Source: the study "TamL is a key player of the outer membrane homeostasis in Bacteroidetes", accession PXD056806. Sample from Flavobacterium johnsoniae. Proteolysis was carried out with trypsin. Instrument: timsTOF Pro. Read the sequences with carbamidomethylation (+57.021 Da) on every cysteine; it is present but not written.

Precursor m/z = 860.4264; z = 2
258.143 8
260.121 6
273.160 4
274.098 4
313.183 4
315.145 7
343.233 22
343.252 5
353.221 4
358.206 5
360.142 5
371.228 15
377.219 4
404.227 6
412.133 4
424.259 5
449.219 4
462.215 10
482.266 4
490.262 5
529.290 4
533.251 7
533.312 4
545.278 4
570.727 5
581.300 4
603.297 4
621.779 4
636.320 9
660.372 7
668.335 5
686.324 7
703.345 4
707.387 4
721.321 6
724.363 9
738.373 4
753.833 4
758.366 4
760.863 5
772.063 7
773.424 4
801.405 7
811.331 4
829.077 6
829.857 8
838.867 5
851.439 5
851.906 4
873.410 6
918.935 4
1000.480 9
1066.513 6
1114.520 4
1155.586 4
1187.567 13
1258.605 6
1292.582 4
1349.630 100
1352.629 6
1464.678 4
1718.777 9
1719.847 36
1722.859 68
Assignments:
- y5, 533.251
- y10, 1066.513
- y13, 1349.630
- b3, 258.143
- b4, 371.228
- b4-18, 353.221
- a4, 343.233
- p-17^2, 851.906
- p, 1719.847
Peptide: TVGLPGEAVDFTEAADK
ID confidence: good, 90%
Molecular formula: C75H118N18O28; Mass error: +1.1 ppm; Share of listed intensity explained: 36%; Cleavages seen: 4 of 16; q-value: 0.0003; Observed mass: 1718.838 Da; Order not fixed by the main ion series: T1-G3, P5-E7, A8-T12, E13-K17
Looks chimeric with: GAWFATSQFGYQQTK, charge 2, m/z 860.41; its peaks: b3 315.145, b4 462.215, y6 724.363, y10 1187.567, y11 1258.605